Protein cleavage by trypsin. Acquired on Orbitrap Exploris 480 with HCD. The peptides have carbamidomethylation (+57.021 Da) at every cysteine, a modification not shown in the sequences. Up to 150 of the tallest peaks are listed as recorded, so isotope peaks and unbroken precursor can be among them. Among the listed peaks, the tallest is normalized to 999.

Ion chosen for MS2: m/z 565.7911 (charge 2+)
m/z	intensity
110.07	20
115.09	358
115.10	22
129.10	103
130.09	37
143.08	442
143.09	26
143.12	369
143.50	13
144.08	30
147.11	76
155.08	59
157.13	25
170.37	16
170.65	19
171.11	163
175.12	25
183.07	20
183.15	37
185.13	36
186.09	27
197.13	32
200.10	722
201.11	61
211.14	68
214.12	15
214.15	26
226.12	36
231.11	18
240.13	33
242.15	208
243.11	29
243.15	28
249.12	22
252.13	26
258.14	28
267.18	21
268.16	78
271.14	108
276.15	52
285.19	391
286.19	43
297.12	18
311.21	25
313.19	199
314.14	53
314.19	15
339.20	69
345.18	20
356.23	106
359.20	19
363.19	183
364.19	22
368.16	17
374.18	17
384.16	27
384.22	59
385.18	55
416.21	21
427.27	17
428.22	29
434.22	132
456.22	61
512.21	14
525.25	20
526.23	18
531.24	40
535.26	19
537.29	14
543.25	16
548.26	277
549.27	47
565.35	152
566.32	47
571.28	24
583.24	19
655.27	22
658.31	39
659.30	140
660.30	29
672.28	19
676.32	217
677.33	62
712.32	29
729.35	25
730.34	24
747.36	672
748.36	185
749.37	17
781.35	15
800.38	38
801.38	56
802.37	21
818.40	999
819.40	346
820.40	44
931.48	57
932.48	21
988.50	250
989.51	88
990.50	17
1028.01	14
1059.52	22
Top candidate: AAGLAAQNASEK
Probability correct: 99%
Chemical formula: C46H79N15O18
Monoisotopic mass: 1129.5728 Da
Share of listed intensity explained: 83%
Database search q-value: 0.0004
Precursor neutral mass: 1129.568 Da
Cleavage: one end was not made by the enzyme
Order not fixed by the main ion series: none
Peaks accounted for: 818.40 is y8, 200.10 is b3, 747.36 is y7, 143.08 is b2, 285.19 is a4, 143.12 is int GL-CO, 115.09 is a2, 819.40 is y8 M+1, 548.26 is y5, 988.50 is y10, 676.32 is y6, 242.15 is int AGL, 313.19 is b4, 748.36 is y7 M+1, 363.19 is y3, 171.11 is int GL, 659.30 is y6-NH3, 434.22 is y4, 271.14 is int AAQ, 356.23 is a5, 129.10 is y1-H2O, 147.11 is y1, 677.33 is y6 M+1, 201.11 is b3 M+1, 384.22 is b5, 931.48 is y9, 801.38 is y8-NH3, 385.18 is int AAQN, 314.14 is int AQN, 276.15 is y2, 549.27 is y5 M+1, 820.40 is y8 M+2, 286.19 is a4 M+1, 658.31 is y6-H2O, 800.38 is y8-H2O, 130.09 is y1-NH3, 185.13 is int LA, 660.30 is y6-NH3 M+1, 243.11 is int QN, 243.15 is int AGL M+1, 258.14 is y2-H2O, 186.09 is int NA, 157.13 is int LA-CO, 729.35 is y7-H2O, 730.34 is y7-NH3, 364.19 is y3 M+1, 932.48 is y9 M+1, 416.21 is y4-H2O, 374.18 is y7 2+, 749.37 is y7 M+2, 314.19 is b4 M+1